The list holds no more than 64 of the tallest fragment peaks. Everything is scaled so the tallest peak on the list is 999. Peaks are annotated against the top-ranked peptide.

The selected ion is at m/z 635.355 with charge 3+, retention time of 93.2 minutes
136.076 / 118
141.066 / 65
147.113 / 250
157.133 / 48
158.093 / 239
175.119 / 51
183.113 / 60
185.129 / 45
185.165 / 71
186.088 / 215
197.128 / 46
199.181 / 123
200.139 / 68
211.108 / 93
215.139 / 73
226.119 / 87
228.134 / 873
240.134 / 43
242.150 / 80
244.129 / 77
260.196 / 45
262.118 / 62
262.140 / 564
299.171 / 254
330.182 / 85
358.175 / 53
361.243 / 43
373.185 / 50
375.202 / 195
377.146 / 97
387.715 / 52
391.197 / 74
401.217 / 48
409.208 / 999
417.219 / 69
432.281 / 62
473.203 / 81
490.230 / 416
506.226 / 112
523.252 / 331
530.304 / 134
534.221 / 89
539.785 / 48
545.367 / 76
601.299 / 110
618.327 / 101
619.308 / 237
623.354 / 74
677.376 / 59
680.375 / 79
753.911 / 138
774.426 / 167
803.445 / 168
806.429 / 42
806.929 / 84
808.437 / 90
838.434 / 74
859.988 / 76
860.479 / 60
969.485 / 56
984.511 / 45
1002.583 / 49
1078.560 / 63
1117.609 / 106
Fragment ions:
b3	299.171
y1	147.113
a2	158.093
b2	186.088
y14++	803.445
y13++	753.911
y10	1117.609
y12++	680.375
y5	545.367
y15++	859.988
y11++	623.354
y4	432.281
int(NKD)	358.175
y9	1002.583
y2	260.196
y3	361.243
Proposed sequence: NAIVFNKDTEQVIATLK
Estimated confidence: near certain, 99%
Mods: none
Formula: C85H142N22O27
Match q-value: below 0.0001
Species: Nematostella vectensis
Precursor neutral mass: 1903.043 Da

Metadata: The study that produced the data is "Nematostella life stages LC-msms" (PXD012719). Source species: Nematostella vectensis. Digested with trypsin. Instrument: Q Exactive (fragmentation by HCD).